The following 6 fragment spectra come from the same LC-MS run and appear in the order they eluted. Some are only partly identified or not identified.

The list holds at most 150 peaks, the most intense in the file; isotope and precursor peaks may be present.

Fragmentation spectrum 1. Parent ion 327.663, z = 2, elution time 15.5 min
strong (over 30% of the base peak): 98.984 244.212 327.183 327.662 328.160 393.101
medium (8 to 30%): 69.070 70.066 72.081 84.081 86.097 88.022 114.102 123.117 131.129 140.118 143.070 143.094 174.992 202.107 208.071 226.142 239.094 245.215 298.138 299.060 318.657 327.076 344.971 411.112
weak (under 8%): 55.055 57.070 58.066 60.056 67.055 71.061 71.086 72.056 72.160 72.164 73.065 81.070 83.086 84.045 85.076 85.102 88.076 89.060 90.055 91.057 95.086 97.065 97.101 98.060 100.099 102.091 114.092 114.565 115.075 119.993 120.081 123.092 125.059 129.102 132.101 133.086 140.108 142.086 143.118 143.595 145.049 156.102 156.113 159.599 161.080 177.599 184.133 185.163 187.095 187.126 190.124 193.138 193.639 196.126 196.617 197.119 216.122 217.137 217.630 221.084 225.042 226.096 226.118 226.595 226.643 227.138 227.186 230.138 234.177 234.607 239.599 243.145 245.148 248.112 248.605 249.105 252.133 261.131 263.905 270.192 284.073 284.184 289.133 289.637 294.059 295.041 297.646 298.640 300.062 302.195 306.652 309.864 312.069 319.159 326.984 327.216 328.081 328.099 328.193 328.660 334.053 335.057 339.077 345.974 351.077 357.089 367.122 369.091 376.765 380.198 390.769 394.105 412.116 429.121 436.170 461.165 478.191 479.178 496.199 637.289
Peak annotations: no ion series assigned
Leading candidate: unidentified
Precursor neutral mass: 653.311 Da

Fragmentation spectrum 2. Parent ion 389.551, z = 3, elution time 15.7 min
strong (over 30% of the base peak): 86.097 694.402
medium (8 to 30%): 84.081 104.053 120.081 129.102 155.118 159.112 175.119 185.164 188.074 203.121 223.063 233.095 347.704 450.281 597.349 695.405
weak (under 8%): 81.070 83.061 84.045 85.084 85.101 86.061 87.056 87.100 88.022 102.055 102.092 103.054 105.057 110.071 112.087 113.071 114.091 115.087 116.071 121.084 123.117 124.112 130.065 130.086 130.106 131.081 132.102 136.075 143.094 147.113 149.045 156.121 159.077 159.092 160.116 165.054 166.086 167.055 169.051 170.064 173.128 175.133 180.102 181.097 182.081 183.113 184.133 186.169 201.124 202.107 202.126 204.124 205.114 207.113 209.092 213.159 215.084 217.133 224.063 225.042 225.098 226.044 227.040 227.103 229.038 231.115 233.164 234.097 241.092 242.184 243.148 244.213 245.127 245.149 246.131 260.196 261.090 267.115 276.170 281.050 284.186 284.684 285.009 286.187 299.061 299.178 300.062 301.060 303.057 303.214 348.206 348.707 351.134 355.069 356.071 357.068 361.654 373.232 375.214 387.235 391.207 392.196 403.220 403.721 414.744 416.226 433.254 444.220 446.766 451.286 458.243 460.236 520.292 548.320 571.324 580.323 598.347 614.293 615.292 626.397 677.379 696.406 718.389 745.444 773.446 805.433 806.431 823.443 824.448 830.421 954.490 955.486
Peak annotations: 175.119 -> y1, 303.214 -> y2, 450.281 -> y3, 597.349 -> y4, 299.178 -> y4^2, 694.402 -> y5, 347.704 -> y5^2, 823.443 -> y6, 954.490 -> y7, 213.159 -> b2, 286.187 -> y2-NH3, 433.254 -> y3-NH3, 217.133 -> y3-NH3^2, 580.323 -> y4-NH3, 677.379 -> y5-NH3, 805.433 -> y6-H2O, 403.220 -> y6-H2O^2, 185.164 -> a2, 203.121 -> int(VM-CO), 209.092 -> int(EP-H2O), 227.103 -> int(EP), 231.115 -> int(VM), 233.095 -> int(ME-CO), 245.127 -> int(PF), 261.090 -> int(ME), 276.170 -> int(FK), 392.196 -> int(PFF), 520.292 -> int(PFFK), 84.045 -> imm. E-H2O, 84.081 -> imm. K-NH3, 86.097 -> imm. L/I, 102.055 -> imm. E, 104.053 -> imm. M, 112.087 -> imm. R-NH3, 120.081 -> imm. F, 85.084 -> imm. K-NH3 iso1, 87.100 -> imm. L/I iso1, 105.057 -> imm. M iso1, 121.084 -> imm. F iso1, 186.169 -> a2 iso1, 204.124 -> int(VM-CO) iso1, 234.097 -> int(ME-CO) iso1, 246.131 -> int(PF) iso1, 348.206 -> y5^2 iso1, 348.707 -> y5^2 iso2, 403.721 -> y6-H2O^2 iso1, 451.286 -> y3 iso1, 598.347 -> y4 iso1, 695.405 -> y5 iso1, 696.406 -> y5 iso2, 806.431 -> y6-H2O iso1, 824.448 -> y6 iso1, 955.486 -> y7 iso1
Leading candidate: IVMEPFFKR
Match confidence: 99%
Molecular formula: C56H87N13O12S
Calculated monoisotopic mass: 1165.6318 Da
Protein match: Dihydroxyacetone phosphate acyltransferase (GNPAT, O15228)
Protein positions: 262-270
Precursor neutral mass: 1165.631 Da

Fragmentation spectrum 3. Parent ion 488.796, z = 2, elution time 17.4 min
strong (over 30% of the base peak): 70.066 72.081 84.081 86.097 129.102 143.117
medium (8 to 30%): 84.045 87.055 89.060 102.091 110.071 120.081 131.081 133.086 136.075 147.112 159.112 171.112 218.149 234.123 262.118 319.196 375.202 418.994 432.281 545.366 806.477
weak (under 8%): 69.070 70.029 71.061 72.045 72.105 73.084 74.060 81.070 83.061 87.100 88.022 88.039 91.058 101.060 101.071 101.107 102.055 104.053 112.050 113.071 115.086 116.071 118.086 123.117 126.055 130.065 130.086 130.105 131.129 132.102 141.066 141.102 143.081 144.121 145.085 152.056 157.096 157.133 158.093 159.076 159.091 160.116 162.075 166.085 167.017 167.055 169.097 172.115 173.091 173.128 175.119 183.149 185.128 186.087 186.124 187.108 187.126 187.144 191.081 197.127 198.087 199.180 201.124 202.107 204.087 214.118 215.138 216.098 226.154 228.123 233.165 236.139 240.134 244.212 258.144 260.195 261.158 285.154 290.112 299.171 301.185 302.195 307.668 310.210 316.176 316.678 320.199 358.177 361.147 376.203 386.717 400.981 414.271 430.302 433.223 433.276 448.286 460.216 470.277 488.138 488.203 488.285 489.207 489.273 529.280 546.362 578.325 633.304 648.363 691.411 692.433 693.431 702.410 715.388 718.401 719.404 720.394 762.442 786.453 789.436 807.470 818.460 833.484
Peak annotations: 147.112 -> y1, 218.149 -> y2, 319.196 -> y3, 432.281 -> y4, 545.366 -> y5, 692.433 -> y6, 806.477 -> y7, 171.112 -> b2, 285.154 -> b3, 129.102 -> y1-H2O, 130.086 -> y1-NH3, 201.124 -> y2-NH3, 301.185 -> y3-H2O, 414.271 -> y4-H2O, 143.117 -> a2, 173.091 -> int(TA), 186.124 -> int(VN-CO), 187.144 -> int(LT-CO), 197.127 -> int(LT-H2O), 214.118 -> int(VN), 215.138 -> int(LT), 233.165 -> int(FL-CO), 234.123 -> int(NF-CO), 261.158 -> int(FL), 262.118 -> int(NF), 375.202 -> int(NFL), 488.285 -> int(NFLL), 72.081 -> imm. V, 74.060 -> imm. T, 84.081 -> imm. K-NH3, 86.097 -> imm. L/I, 87.055 -> imm. N, 101.107 -> imm. K, 120.081 -> imm. F, 73.084 -> imm. V iso1, 87.100 -> imm. L/I iso1, 130.105 -> y1-H2O iso1, 144.121 -> a2 iso1, 172.115 -> b2 iso1, 320.199 -> y3 iso1, 376.203 -> int(NFL) iso1, 693.431 -> y6 iso1
Leading candidate: AVNFLLTAK
Match confidence: 99%
Molecular formula: C46H77N11O12
Calculated monoisotopic mass: 975.5753 Da
Protein match: T cell receptor delta constant (TRDC, B7Z8K6)
Protein positions: 141-149
Precursor neutral mass: 975.577 Da

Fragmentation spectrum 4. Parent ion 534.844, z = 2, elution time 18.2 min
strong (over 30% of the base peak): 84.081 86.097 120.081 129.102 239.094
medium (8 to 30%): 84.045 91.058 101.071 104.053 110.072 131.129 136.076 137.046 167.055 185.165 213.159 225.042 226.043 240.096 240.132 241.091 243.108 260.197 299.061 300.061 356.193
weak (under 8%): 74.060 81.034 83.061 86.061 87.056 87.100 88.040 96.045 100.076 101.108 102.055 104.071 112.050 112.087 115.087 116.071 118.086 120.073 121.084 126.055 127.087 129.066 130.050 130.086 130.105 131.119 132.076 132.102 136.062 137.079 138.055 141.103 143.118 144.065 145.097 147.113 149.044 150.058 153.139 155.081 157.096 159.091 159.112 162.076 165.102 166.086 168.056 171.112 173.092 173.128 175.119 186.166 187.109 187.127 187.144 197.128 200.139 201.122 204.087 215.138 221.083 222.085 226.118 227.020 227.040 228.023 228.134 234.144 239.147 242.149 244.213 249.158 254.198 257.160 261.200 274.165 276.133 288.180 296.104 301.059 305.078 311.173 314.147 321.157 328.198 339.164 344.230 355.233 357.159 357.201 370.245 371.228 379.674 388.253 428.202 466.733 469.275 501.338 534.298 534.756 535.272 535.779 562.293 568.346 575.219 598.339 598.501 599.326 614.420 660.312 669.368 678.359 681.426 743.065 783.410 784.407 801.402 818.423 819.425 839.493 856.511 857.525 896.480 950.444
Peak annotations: 132.102 -> y1, 260.197 -> y2, 388.253 -> y3, 501.338 -> y4, 614.420 -> y5, 856.511 -> y7, 213.159 -> b2, 568.346 -> b5, 681.426 -> b6, 370.245 -> y3-H2O, 371.228 -> y3-NH3, 839.493 -> y7-NH3, 185.165 -> a2, 355.233 -> int(QLI), 356.193 -> int(LNQ), 469.275 -> int(LNQL), 84.045 -> imm. Q-NH3, 84.081 -> imm. K-NH3, 86.097 -> imm. L/I, 87.056 -> imm. N, 101.071 -> imm. Q, 101.108 -> imm. K, 87.100 -> imm. L/I iso1, 186.166 -> a2 iso1, 261.200 -> y2 iso1
Leading candidate: VLNQLIQKI
Match confidence: 90%
Molecular formula: C49H89N13O13
Calculated monoisotopic mass: 1067.6703 Da
Protein match: Vacuolar protein sorting-associated protein 35 (VPS35, Q96QK1)
Protein positions: 742-750
Precursor neutral mass: 1067.673 Da

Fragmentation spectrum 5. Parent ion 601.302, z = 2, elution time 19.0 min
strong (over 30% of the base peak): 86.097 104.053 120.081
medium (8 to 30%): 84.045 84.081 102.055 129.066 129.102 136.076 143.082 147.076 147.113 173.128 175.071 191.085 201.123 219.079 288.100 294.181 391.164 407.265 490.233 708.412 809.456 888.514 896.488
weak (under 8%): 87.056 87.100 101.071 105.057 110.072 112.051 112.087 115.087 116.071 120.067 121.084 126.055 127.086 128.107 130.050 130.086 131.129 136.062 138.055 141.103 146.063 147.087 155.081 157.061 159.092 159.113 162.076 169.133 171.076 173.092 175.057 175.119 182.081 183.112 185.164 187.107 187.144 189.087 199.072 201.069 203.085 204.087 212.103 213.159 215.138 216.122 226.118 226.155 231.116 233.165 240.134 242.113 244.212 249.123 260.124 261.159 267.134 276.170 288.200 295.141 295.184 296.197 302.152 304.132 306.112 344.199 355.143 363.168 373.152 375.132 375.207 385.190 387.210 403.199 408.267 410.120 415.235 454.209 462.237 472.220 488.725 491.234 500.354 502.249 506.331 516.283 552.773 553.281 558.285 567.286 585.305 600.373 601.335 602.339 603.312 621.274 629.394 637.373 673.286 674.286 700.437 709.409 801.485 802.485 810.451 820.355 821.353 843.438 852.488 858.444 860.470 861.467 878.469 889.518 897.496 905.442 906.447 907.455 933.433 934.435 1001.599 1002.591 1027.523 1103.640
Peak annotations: 147.113 -> y1, 294.181 -> y2, 407.265 -> y3, 506.331 -> y4, 637.373 -> y5, 708.412 -> y6, 809.456 -> y7, 896.488 -> y8, 1027.523 -> y9, 175.071 -> b2, 306.112 -> b3, 129.102 -> y1-H2O, 130.086 -> y1-NH3, 276.170 -> y2-H2O, 878.469 -> y8-H2O, 157.061 -> b2-H2O, 288.100 -> b3-H2O, 375.132 -> b4-H2O, 147.076 -> a2, 155.081 -> int(TA-H2O), 171.076 -> int(ST-H2O), 173.092 -> int(TA), 185.164 -> int(VI-CO), 189.087 -> int(ST), 191.085 -> int(SM-CO), 201.069 -> int(SM-H2O), 203.085 -> int(AM), 213.159 -> int(VI), 219.079 -> int(SM), 231.116 -> int(MV), 233.165 -> int(IF-CO), 242.113 -> int(STA-H2O), 260.124 -> int(STA), 261.159 -> int(IF), 302.152 -> int(AMV), 304.132 -> int(TAM), 344.199 -> int(MVI), 391.164 -> int(MSTA), 403.199 -> int(TAMV), 415.235 -> int(AMVI), 84.081 -> imm. K-NH3, 86.097 -> imm. L/I, 104.053 -> imm. M, 120.081 -> imm. F, 87.100 -> imm. L/I iso1, 105.057 -> imm. M iso1, 121.084 -> imm. F iso1, 295.184 -> y2 iso1, 408.267 -> y3 iso1, 897.496 -> y8 iso1
Leading candidate: SSMSTAMVIFK
Match confidence: 99%
Molecular formula: C52H88N12O16S2
Calculated monoisotopic mass: 1200.5883 Da
Protein match: Cubilin (CUBN, O60494)
Protein positions: 3366-3376
Precursor neutral mass: 1200.589 Da

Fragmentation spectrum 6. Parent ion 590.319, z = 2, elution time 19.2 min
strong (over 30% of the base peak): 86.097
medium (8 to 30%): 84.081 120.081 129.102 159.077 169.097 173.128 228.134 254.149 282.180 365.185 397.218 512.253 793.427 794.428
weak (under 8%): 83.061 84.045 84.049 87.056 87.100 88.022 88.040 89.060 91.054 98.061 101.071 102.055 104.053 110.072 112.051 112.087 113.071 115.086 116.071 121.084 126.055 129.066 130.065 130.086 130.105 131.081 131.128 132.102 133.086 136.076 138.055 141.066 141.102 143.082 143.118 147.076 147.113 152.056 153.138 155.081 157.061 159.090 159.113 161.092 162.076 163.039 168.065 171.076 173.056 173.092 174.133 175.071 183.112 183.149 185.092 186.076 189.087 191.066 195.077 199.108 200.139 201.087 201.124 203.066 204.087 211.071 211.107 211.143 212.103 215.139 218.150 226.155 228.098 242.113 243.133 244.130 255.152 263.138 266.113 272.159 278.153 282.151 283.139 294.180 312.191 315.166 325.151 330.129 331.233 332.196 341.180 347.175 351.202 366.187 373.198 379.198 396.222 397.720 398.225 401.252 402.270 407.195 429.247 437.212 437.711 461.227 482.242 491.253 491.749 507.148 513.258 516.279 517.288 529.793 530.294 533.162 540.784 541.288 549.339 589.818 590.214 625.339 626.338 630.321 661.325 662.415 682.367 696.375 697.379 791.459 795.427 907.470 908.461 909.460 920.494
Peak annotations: 147.113 -> y1, 218.150 -> y2, 331.233 -> y3, 402.270 -> y4, 549.339 -> y5, 662.415 -> y6, 791.459 -> y7, 189.087 -> b2, 129.102 -> y1-H2O, 130.086 -> y1-NH3, 200.139 -> y2-H2O, 201.124 -> y2-NH3, 171.076 -> b2-H2O, 242.113 -> b3-H2O, 161.092 -> a2, 330.129 -> int(AEE), 332.196 -> int(IFA), 84.045 -> imm. E-H2O, 84.081 -> imm. K-NH3, 86.097 -> imm. L/I, 102.055 -> imm. E, 120.081 -> imm. F, 87.100 -> imm. L/I iso1, 121.084 -> imm. F iso1, 130.105 -> y1-H2O iso1
Leading candidate: STAEEIFAIAK
Match confidence: 99%
Molecular formula: C53H86N12O18
Calculated monoisotopic mass: 1178.6183 Da
Protein match: DNA polymerase kappa (POLK, Q9UBT6)
Protein positions: 479-489
Precursor neutral mass: 1178.623 Da

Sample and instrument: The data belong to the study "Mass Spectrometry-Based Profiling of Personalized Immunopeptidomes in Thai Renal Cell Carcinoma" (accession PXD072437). Species: Homo sapiens. Immunopeptidomes of renal cell carcinoma tumours from 13 patients were profiled to find tumour-specific HLA class I ligands and neoantigens. Patient exome sequencing gave personalised protein databases. Peptides were identified by database search and de novo sequencing, and each tumour's peptides were fractionated and run as a fraction series. Sample details: material: kidney tumour tissue; clinical group: renal cell carcinoma; extract: HLA class I immunopeptides (W6/32 immunoprecipitation); fraction: 6. The peptides under study were measured in the absence of a protease digestion step. The mass spectrometer used for acquisition was Q Exactive HF.